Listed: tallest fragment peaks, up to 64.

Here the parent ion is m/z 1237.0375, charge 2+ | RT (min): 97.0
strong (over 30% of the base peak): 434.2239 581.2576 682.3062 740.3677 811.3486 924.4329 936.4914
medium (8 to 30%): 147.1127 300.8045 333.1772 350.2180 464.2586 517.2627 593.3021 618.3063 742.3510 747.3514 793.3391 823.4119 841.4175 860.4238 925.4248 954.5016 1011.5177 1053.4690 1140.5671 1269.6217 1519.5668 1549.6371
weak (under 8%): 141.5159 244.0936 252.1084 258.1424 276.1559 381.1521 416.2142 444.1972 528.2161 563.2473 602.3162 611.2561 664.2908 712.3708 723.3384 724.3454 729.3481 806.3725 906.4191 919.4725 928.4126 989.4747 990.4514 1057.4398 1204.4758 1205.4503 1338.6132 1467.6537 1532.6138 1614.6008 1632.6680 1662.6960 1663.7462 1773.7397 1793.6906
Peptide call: VIHNEFTLGEEC[Trioxidation]ELETM[Oxidation]TGEK (very likely, 90%)
Molecular formula: C102H161N25O42S2
Calculated monoisotopic mass: 2472.0672 Da
Precursor error: -2.7 ppm
Bond coverage: 18 of 20
Protein match: Fatty acid-binding protein, liver (Fabp1, P02692)
Taxon: Rattus norvegicus
Observed mass: 2472.060 Da
Order taken from the database: V1-H3
Labelled peaks: 682.3062 = y(6) | 811.3486 = y(7) | 924.4329 = y(8) | 434.2239 = y(4) | 581.2576 = y(5) | 936.4914 = b(8)-H2O | 740.3677 = b(6) | 333.1772 = y(3) | 618.3063 = y(6)-CH4SO | 841.4175 = b(7) | 954.5016 = b(8) | 823.4119 = b(7)-H2O | 350.2180 = b(3) | 593.3021 = b(5) | 1053.4690 = y(9) | 1269.6217 = b(11) | 747.3514 = y(7)-CH4SO | 1140.5671 = b(10) | 1519.5668 = y(13) | 517.2627 = y(5)-CH4SO | 793.3391 = y(7)-H2O | 464.2586 = b(4) | 147.1127 = y(1) | 1549.6371 = b(13) | 1011.5177 = b(9) | 906.4191 = y(8)-H2O | 1204.4758 = y(10) | 563.2473 = y(5)-H2O | 1632.6680 = y(14) | 664.2908 = y(6)-H2O | 252.1084 = int(HN) | 989.4747 = y(9)-CH4SO | 1532.6138 = b(13)-NH3 | 381.1521 = int(HNE) | 276.1559 = y(2) | 258.1424 = y(2)-H2O | 1773.7397 = b(15)-H2O | 723.3384 = b(6)-NH3 | 528.2161 = int(HNEF) | 416.2142 = y(4)-H2O | 244.0936 = int(NE)

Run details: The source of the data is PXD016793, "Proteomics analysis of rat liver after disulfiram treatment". The biological source of the sample is Rattus norvegicus. The sample: strain: Sprague-Dawley; material: liver; treatment: none (standard diet alone); dose: 0 mg/kg body weight; medium: standard diet; time: 12 weeks. The protease used was trypsin. Fragmentation: HCD; instrument: Q Exactive.